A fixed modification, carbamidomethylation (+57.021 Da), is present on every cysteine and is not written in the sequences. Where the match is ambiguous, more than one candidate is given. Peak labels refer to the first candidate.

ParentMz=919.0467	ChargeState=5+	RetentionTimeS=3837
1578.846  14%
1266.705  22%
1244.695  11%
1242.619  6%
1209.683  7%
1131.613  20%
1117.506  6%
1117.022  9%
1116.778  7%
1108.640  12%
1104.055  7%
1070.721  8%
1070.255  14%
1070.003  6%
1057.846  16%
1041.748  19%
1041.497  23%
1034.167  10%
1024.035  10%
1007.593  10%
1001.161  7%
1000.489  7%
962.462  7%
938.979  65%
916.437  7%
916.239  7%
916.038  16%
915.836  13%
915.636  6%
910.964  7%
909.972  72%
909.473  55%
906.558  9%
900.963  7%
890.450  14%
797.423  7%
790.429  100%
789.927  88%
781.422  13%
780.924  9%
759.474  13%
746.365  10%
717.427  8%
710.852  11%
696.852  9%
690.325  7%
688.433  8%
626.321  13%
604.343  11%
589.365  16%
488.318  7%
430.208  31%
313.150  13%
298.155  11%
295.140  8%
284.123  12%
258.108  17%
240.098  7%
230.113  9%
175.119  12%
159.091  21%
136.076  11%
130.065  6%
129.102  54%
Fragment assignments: 938.979: y16^2+; 430.208: b3; 159.091: immonium W; 1131.613: y10; 1057.846: y28^3+; 916.038: precursor-NH3^5+ 13C2; 890.450: y15^2+; 626.321: y16^3+; 915.836: precursor-NH3^5+ 13C; 175.119: y1; 284.123: int PGE; 710.852: b12^2+; 136.076: immonium Y; 298.155: b2-NH3; 604.343: y5; 1244.695: y11; 1034.167: y27^3+; 1024.035: y18^2+; 746.365: b13^2+; 717.427: y6; 1104.055: y19^2+; 962.462: y25^3+; 1000.489: y26^3+; 690.325: b5; 916.239: precursor-NH3^5+ 13C3; 797.423: y13^2+; 1242.619: y21^2+; 915.636: precursor-NH3^5+
Possible peptides:
1. KWDPYKQGFGNVATNTDGKNYCGLPGEYWLGNDKISQLTR (0.90)
Molecular formula: C205H304N56O63S
Cleavages seen: 17 of 39
Protein's organism: Homo sapiens
Neutral mass: 4590.197 Da

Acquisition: Taxonomy: Homo sapiens. Sample details: material: ejaculated spermatozoa. The digesting enzyme was trypsin. Fragmentation: HCD.